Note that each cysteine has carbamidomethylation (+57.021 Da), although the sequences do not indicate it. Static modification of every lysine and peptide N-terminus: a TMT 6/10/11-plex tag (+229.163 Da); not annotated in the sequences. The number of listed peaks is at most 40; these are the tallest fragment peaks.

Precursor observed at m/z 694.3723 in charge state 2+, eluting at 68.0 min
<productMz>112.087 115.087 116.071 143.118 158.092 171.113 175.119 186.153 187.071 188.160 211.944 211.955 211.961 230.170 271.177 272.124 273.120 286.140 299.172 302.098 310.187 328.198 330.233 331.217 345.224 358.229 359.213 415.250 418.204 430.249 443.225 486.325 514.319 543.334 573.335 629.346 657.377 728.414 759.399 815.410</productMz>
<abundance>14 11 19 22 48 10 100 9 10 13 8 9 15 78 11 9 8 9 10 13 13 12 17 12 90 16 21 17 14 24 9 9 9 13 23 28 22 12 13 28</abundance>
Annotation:
  175.119 y1
  230.170 whole tag
  158.092 y1-NH3
  430.249 b2
  657.377 b4
  359.213 b1
  418.204 y4
  112.087 imm(R-NH3)
  543.334 b3
  728.414 b5
  331.217 a1
  299.172 int(AIN)
  273.120 y2-NH3
Proposed sequence: EAINALEAGDR
Conf.: firm
Mods: only the fixed ones
Chemical formula: C55[13C]4H99N16[15N]O21
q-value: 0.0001
Taxon: Drosophila melanogaster

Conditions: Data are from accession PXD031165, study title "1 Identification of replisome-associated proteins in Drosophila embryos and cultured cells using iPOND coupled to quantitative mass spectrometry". The analysed material came from Drosophila melanogaster. Conditions of this sample: material: whole embryos; time: 3-5 h after egg laying (post-MZT); extract: iPOND streptavidin pull-down of EdU-labelled nascent chromatin; multiplexed conditions: EdU pulse and thymidine chase replicates. Digestion was done with trypsin. Fragmented using HCD.